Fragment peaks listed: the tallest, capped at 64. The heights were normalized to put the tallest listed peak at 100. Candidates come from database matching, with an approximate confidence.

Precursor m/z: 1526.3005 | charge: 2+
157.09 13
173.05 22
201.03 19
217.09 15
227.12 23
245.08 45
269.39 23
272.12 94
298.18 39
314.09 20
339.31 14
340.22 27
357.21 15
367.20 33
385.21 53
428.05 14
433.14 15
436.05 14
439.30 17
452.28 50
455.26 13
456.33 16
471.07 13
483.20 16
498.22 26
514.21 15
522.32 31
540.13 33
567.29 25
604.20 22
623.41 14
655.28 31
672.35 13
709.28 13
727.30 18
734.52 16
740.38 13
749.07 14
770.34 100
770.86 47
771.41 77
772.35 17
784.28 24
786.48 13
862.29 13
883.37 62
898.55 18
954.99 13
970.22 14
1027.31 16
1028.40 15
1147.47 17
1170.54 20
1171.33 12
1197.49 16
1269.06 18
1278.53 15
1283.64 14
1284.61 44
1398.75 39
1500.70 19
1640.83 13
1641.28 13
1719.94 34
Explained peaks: y1-H2O at 157.09; a2 at 173.05; b2 at 201.03; b3 at 272.12; a4 at 357.21; b4-H2O at 367.20; b4 at 385.21; b5 at 498.22; a6 at 567.29; y5-H2O at 655.28; y6 at 770.34; y7 at 883.37; y10 at 1170.54; b13-H2O at 1278.53; y11 at 1283.64; y12 at 1398.75; y14 at 1640.83
First choice: SLALLPFPEASLGDIEDLSEALPLQQER (confidence 90%)
Cleavages seen: 10 of 27 | Neutral mass: 3050.586 Da | Residues whose order the peaks leave open: S1-L2, P6-D14, I15-E16, S19-A21, P23-R28

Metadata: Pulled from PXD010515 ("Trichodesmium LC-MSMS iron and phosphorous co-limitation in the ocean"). Organism: Trichodesmium erythraeum IMS101. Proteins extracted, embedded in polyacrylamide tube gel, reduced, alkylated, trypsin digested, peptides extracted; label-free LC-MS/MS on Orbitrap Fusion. Experimental condition: strain: IMS101. Protease: trypsin. Mass spectrometer: Orbitrap Fusion. Fragments were measured at unit resolution, so match them within 0.5 m/z.